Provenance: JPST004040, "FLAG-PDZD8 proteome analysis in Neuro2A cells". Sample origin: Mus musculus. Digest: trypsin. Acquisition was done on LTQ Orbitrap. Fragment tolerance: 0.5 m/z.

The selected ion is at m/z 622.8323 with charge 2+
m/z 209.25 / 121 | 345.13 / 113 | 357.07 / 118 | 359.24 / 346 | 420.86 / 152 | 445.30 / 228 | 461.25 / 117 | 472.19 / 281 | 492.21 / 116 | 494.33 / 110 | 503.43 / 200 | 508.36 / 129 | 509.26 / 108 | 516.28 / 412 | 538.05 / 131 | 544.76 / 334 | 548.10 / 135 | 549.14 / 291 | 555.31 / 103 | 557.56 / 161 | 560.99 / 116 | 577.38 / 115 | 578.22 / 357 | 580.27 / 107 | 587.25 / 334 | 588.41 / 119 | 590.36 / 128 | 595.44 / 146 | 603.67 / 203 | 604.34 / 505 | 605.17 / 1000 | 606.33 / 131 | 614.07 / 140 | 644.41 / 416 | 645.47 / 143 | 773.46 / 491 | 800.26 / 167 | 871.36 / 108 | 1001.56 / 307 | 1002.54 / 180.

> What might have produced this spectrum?
[+57.0215]-VSDLEKAAAQR
How sure: 0.85

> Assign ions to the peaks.
359.24 [b3], 445.30 [y4], 472.19 [b4], 516.28 [y5], 544.76 [y10^2], 614.07 [precursor-H2O^2], 644.41 [y6], 645.47 [y6 M+1], 773.46 [y7], 871.36 [b8], 1001.56 [y9], 1002.54 [y9 M+1]